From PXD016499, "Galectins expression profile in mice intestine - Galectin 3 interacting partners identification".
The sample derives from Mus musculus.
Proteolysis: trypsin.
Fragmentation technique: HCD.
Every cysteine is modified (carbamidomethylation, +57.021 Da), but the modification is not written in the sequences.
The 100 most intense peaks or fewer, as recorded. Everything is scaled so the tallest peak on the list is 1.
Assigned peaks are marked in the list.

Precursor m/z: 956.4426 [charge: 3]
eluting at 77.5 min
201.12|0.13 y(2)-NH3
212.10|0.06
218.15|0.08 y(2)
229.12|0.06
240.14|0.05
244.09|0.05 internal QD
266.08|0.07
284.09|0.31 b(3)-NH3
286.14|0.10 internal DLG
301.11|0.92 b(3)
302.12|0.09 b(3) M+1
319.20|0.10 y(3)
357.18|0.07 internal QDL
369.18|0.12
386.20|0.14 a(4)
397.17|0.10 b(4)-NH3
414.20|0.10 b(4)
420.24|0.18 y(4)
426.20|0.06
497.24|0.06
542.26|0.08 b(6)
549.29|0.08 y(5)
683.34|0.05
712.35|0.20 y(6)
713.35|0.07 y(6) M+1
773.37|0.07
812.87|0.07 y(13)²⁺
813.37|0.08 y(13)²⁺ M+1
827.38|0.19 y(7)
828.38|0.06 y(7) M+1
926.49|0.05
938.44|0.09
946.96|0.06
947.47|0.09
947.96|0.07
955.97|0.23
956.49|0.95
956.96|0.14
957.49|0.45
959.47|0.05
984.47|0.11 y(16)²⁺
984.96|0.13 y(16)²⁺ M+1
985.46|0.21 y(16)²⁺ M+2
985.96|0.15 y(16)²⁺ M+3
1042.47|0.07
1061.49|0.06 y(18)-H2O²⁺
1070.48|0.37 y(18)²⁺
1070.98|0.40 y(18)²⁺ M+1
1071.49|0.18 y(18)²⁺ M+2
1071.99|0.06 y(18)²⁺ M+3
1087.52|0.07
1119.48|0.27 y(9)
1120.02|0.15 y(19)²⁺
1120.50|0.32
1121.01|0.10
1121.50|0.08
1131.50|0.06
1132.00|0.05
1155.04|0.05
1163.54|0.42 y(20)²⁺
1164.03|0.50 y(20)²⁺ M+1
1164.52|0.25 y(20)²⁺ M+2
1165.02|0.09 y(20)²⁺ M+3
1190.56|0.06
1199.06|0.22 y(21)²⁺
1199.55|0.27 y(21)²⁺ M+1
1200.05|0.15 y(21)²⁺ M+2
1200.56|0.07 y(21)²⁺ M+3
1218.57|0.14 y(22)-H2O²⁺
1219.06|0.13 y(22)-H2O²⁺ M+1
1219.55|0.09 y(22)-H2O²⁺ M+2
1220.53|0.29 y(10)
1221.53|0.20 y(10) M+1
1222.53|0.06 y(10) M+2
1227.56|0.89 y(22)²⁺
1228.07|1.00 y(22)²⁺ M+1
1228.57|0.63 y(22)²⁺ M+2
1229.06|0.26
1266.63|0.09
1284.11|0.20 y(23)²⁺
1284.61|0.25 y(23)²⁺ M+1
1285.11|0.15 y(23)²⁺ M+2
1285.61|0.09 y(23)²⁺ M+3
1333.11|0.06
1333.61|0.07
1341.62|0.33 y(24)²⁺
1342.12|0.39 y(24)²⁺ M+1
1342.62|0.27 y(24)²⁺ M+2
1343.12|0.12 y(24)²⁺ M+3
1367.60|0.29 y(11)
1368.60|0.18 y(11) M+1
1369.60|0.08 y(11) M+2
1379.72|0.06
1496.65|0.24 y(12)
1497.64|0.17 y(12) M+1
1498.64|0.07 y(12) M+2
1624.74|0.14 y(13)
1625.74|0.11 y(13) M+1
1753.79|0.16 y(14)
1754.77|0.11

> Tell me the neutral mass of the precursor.
First m/z − 1.00728, then × 3: 2866.306 Da.

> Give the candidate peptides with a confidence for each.
GQDLGASVGDTIEKEFTYEDYETTAK
Est. probability: 99%
Lower-ranked matches: n/a

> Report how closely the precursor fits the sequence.
Theoretical m/z 956.4417; mass error +1.0 ppm.

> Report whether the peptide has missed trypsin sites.
Cleavage was missed after K14, for a total of 1.